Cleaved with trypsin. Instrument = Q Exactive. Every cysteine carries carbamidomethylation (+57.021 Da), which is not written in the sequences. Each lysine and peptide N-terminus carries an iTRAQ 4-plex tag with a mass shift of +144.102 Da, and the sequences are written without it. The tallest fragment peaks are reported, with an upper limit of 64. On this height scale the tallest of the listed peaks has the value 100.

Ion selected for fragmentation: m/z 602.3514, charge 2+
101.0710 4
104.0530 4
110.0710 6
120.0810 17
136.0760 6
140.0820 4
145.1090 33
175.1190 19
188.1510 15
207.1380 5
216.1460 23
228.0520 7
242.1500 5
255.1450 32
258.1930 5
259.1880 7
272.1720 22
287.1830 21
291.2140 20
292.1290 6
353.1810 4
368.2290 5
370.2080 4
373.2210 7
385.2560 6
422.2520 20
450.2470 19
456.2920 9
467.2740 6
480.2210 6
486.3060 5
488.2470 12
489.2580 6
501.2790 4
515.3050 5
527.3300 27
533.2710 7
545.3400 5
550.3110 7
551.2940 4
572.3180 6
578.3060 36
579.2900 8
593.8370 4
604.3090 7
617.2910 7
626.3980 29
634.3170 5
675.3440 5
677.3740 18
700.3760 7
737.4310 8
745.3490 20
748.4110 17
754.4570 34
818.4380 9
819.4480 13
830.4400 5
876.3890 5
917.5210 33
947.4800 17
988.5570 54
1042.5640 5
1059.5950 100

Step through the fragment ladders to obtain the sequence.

The precursor ion at m/z 602.3514 carries charge 2+, so its neutral mass is 1202.688 Da.

y series read C-terminus first; origin at water plus a proton (19.018):
y1 175.1190: +156.1012 = R
y2 272.1720: +97.0530 = P
y3 385.2560: +113.0840 = L/I
y4 456.2920: +71.0360 = A
y5 527.3300: +71.0380 = A
y6 626.3980: +99.0680 = V
y7 754.4570: +128.0590 = Q
y8 917.5210: +163.0640 = Y
y9 988.5570: +71.0360 = A
Remainder from the last y ion to MH+: 215.14 = A with the terminal +144.10

We read the b series from the N-terminus, starting from a proton (1.007):
b1 216.1460: +215.1387 = A with the terminal +144.10
b2 287.1830: +71.0370 = A
b3 450.2470: +163.0640 = Y
b4 578.3060: +128.0590 = Q
b5 677.3740: +99.0680 = V
b6 748.4110: +71.0370 = A
b7 819.4480: +71.0370 = A
How far from the last b ion to MH+ minus water? 366.24 = a gap (residues unknown)

Answer: the peptide is AAYQVAALPR, with calculated mass 1202.689 Da. Caveat: nothing in these steps tells L from I.

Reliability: 0.99
Labelled peaks: y1 175.1190 | y2 272.1720 | y3 385.2560 | y4 456.2920 | y5 527.3300 | y6 626.3980 | y7 754.4570 | y8 917.5210 | y9 988.5570 | b1 216.1460 | b2 287.1830 | b3 450.2470 | b4 578.3060 | b5 677.3740 | b6 748.4110 | b7 819.4480 | y2-NH3 255.1450 | y3-NH3 368.2290 | y7-NH3 737.4310 | a1 188.1510 | a2 259.1880 | a3 422.2520 | a4 550.3110 | parent-NH3(2+) 593.8370 | VAA internal 242.1500 | YQ internal 292.1290 | QVAA internal 370.2080 | Imm-Q 101.0710 | Imm-Y 136.0760 | intact tag 145.1090